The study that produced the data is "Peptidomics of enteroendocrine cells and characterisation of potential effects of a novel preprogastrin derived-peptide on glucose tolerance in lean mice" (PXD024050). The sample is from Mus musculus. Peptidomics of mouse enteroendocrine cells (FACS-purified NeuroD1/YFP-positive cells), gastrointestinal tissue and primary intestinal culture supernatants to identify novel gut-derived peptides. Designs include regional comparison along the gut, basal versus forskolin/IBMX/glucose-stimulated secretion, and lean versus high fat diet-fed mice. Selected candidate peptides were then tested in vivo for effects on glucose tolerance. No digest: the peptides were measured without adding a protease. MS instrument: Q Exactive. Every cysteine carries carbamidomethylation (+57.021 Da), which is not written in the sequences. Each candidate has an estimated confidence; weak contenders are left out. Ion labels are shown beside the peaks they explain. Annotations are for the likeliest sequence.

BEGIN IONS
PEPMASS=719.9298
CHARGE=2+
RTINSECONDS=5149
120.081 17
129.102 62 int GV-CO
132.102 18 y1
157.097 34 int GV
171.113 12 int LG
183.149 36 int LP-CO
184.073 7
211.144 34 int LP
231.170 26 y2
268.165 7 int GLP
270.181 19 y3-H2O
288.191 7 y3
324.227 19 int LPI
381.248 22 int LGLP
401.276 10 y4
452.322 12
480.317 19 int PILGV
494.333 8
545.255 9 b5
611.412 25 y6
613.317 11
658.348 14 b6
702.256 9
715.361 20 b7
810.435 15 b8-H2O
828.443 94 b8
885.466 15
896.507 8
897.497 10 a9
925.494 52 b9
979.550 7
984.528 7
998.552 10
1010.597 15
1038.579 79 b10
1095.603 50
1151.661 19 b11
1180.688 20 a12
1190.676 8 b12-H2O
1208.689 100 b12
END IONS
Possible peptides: {"SKAEELGLPILGVL": "99%"}
Formula: C66H115N15O20
Share of listed intensity explained: 82%
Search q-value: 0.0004
Measured neutral mass: 1437.845 Da